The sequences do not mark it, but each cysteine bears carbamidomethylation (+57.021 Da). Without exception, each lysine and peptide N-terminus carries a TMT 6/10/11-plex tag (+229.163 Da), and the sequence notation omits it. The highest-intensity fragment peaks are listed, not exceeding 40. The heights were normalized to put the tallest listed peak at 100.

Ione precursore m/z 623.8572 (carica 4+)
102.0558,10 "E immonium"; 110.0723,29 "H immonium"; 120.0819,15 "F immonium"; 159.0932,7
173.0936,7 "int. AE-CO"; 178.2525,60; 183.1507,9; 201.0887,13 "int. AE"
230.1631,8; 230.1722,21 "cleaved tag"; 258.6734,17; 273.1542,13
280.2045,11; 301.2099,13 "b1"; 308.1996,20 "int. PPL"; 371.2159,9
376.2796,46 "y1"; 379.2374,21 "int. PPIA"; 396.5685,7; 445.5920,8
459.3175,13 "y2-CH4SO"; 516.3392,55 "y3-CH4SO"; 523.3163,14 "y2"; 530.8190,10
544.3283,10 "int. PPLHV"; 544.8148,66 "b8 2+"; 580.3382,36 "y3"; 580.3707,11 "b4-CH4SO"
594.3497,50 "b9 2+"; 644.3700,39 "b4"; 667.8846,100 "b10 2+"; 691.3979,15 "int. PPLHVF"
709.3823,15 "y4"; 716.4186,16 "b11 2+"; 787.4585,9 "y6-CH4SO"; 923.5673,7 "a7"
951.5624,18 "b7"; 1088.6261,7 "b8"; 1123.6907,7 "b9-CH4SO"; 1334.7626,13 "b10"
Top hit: APM(ox)VPPLHVFPPIAAEGM(ox)K (0.99)
Modifications: oxidation on M3 and oxidation on M18; Backbone bonds with an ion: 11 of 18; From protein: PEP-utilising protein mobile region (Dhaf_4241, B8FUH8); Residues: 414-432; Protein's organism: Desulfitobacterium hafniense; Residues whose order the peaks leave open: P2-V4, P5-L7, P12-A15

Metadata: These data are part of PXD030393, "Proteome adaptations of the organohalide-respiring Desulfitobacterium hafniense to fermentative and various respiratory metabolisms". The sample derives from Desulfitobacterium hafniense DCB-2. The sample: strain: DCB-2; material: cells; extract: OFF-Gel peptide fraction; fraction: 09. Proteins were cut into peptides with trypsin. Instrument and fragmentation method: Orbitrap Fusion Lumos, HCD.